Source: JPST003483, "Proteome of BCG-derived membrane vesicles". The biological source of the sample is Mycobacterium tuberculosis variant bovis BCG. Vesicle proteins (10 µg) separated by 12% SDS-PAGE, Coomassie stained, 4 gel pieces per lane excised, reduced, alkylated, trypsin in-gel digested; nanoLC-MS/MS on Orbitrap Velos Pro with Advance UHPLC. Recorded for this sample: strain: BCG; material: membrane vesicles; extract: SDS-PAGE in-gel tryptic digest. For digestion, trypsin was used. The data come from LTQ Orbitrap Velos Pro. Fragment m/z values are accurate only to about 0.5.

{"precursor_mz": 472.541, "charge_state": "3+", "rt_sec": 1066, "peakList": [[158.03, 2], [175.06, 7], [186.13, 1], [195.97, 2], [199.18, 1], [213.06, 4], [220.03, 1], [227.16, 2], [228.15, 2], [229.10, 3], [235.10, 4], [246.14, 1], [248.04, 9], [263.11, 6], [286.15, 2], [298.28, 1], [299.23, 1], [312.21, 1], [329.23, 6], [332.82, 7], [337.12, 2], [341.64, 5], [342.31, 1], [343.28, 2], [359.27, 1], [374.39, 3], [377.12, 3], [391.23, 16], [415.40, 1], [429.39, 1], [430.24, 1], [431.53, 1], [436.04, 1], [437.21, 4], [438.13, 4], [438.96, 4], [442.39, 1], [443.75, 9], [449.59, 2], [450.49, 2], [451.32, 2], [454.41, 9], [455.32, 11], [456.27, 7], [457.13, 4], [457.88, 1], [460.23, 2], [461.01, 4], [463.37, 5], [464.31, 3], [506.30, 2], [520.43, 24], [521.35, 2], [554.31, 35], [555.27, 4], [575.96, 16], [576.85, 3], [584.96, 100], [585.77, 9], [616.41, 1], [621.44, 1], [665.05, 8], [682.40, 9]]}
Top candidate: SC(cam)EYELQH(cam)HR
ID confidence: 65%
Also possible: SC(cam)EYELQHH(cam)R, probability 5%
Same sequence; the site is what is uncertain.
Neutral mass: 1414.601 Da
Fragment ions for the leading candidate:
- y1, 175.06
- b2, 248.04
- y5^2, 374.39
- b3, 377.12
- y6^2, 438.96
- y9^3, 443.75
- y7^2, 520.43
- y8-H2O^2, 575.96
- y8^2, 584.96